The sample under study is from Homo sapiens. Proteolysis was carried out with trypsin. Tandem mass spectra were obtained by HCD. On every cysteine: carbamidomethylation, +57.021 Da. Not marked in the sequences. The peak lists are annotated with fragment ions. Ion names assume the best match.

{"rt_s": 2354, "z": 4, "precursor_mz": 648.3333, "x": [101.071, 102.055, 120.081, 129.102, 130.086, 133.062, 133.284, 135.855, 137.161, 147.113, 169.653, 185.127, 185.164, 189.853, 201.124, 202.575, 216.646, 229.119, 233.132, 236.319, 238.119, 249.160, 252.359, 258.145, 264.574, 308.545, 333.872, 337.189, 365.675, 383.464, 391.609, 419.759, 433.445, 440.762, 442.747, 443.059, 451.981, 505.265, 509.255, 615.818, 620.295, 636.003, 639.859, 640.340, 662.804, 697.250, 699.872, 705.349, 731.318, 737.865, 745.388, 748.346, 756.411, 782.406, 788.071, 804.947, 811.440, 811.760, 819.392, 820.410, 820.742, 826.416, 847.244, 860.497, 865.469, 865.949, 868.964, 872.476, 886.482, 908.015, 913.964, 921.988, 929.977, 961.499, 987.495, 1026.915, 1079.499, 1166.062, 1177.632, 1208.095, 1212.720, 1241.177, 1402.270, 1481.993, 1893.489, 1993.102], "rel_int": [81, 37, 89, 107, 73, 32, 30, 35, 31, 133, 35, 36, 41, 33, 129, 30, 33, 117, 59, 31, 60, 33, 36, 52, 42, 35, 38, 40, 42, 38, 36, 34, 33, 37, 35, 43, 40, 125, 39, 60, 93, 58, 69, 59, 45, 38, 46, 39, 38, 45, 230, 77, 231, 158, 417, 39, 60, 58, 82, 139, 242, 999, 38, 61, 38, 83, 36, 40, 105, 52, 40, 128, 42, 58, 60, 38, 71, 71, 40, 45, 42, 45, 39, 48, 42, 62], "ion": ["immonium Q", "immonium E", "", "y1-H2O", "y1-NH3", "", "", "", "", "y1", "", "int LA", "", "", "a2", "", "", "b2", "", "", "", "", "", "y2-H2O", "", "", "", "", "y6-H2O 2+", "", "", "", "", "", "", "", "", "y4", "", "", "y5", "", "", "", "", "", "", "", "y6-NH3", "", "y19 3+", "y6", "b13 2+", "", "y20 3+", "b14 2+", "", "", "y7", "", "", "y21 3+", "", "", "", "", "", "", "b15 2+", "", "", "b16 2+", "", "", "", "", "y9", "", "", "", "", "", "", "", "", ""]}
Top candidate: IDQTVEELRRSLAPYAQDTQEK
Chance of being right: 0.90
Precursor error: +0.2 ppm; Intensity explained: 52%; Cleavages seen: 10 of 21; Organism: Homo sapiens; Order not fixed by the main ion series: T4-A13, T19-E21